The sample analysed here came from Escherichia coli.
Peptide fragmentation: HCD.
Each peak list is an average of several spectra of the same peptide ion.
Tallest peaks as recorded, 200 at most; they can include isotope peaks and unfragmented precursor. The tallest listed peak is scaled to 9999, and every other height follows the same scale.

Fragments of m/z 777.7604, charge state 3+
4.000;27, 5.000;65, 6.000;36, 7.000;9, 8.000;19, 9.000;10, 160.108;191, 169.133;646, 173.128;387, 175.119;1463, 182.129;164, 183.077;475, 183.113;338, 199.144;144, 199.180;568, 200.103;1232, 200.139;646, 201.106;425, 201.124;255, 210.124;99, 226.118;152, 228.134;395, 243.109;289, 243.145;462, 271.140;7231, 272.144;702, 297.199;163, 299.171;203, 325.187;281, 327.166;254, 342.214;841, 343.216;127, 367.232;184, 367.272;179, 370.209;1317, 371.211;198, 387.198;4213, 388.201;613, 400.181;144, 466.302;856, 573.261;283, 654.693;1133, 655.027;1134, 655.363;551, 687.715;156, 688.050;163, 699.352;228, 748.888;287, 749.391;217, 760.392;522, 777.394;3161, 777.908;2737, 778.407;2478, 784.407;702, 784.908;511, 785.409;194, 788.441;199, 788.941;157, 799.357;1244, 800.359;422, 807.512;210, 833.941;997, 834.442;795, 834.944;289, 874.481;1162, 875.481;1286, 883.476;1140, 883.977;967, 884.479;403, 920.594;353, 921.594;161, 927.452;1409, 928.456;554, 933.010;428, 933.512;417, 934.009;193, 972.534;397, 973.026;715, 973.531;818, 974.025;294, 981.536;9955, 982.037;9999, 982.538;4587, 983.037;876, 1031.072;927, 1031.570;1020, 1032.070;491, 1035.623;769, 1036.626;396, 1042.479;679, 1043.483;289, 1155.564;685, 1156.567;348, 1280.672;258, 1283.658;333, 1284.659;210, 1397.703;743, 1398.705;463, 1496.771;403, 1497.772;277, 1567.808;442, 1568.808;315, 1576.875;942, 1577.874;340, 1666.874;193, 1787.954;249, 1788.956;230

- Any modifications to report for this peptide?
  No, there is none to report.

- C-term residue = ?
  Arginine, i.e. R.

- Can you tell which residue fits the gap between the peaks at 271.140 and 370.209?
  Observed difference: 99.069. Matching residue: valine (V). Residue mass: 99.068.

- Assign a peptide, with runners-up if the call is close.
  1) AAQVPVVVAVNKIDKPEADPDR (98%)

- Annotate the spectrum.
  175.12: y(1) | 199.14: int VV | 200.10: int AQ | 200.14: int QV-CO | 201.11: int AQ iso1 | 228.13: int QV | 243.15: a(3) | 271.14: b(3) | 272.14: b(3) iso1 | 299.17: int AQV | 325.19: int QVP | 342.21: a(4) | 343.22: a(4) iso1 | 370.21: b(4) | 371.21: b(4) iso1 | 387.20: y(3) | 388.20: y(3) iso1 | 400.18: y(7)^2 | 466.30: int PVVVA | 573.26: y(5) | 687.72: y(19)^3 | 688.05: y(19)^3 iso1 | 699.35: y(12)^2 | 748.89: y(13)^2 | 749.39: y(13)^2 iso1 | 784.41: y(14)^2 | 784.91: y(14)^2 iso1 | 785.41: y(14)^2 iso2 | 799.36: y(7) | 800.36: y(7) iso1 | 833.94: y(15)^2 | 834.44: y(15)^2 iso1 | 834.94: y(15)^2 iso2 | 883.48: y(16)^2 | 883.98: y(16)^2 iso1 | 884.48: y(16)^2 iso2 | 927.45: y(8) | 928.46: y(8) iso1 | 933.01: y(17)^2 | 933.51: y(17)^2 iso1 | 934.01: y(17)^2 iso2 | 972.53: y(18)-H2O^2 | 973.03: y(18)-H2O^2 iso1 | 973.53: y(18)-H2O^2 iso2 | 974.03: y(18)-H2O^2 iso3 | 981.54: y(18)^2 | 982.04: y(18)^2 iso1 | 982.54: y(18)^2 iso2 | 983.04: y(18)^2 iso3 | 1031.07: y(19)^2 | 1031.57: y(19)^2 iso1 | 1032.07: y(19)^2 iso2 | 1042.48: y(9) | 1043.48: y(9) iso1 | 1155.56: y(10) | 1156.57: y(10) iso1 | 1283.66: y(11) | 1284.66: y(11) iso1 | 1397.70: y(12) | 1398.71: y(12) iso1 | 1496.77: y(13) | 1497.77: y(13) iso1 | 1567.81: y(14) | 1568.81: y(14) iso1 | 1666.87: y(15)